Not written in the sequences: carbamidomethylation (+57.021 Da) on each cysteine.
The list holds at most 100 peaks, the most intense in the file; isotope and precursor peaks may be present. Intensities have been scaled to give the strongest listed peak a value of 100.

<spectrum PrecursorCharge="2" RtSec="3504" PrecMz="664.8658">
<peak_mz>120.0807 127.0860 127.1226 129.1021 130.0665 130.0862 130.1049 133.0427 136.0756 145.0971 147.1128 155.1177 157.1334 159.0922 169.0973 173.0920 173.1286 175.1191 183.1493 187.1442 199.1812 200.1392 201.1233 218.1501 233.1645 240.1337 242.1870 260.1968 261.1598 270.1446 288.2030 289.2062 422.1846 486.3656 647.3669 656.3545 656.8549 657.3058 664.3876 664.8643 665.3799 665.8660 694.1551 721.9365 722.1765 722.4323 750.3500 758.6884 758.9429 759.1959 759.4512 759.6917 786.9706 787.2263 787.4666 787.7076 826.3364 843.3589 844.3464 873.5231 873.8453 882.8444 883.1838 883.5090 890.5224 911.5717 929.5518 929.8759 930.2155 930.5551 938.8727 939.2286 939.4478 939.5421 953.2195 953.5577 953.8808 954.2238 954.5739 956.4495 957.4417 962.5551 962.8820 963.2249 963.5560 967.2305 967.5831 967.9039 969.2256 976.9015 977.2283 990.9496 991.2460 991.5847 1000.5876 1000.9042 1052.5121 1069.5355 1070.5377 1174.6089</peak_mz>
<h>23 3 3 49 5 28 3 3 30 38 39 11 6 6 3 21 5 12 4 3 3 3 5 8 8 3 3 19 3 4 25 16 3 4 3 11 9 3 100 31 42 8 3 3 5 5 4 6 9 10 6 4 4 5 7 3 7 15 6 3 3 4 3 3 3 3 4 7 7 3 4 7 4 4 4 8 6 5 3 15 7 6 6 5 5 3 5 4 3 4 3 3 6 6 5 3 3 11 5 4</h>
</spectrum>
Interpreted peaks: 127.1226 a1, 129.1021 y1-H2O, 130.0862 y1-NH3, 130.1049 y1-H2O isotope, 147.1128 y1, 155.1177 b1, 242.1870 y2-H2O, 260.1968 y2, 270.1446 b2, 422.1846 b7++, 486.3656 y4, 656.3545 precursor-NH3++, 656.8549 precursor-NH3++ isotope, 657.3058 b5, 664.8643 precursor++, 826.3364 b7-NH3, 843.3589 b7, 956.4495 b8, 1052.5121 b9-NH3, 1069.5355 b9, 1070.5377 b9 isotope, 1174.6089 y10
Ranked matches: {"[Delta:H(2)C(2)]-KDQQMADLILK": "high"}
PTMs: an acetaldehyde adduct on the N-terminus
Mass error: +0.1 ppm
Explained intensity: 31%
Bond coverage: 7 of 10
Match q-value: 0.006

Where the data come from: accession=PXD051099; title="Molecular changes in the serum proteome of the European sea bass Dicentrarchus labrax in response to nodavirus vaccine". Sampled organism(s): Dicentrarchus labrax. Recorded for this sample: material: blood serum. The enzyme used for digestion was trypsin. Note that the instrument was Orbitrap Exploris 480.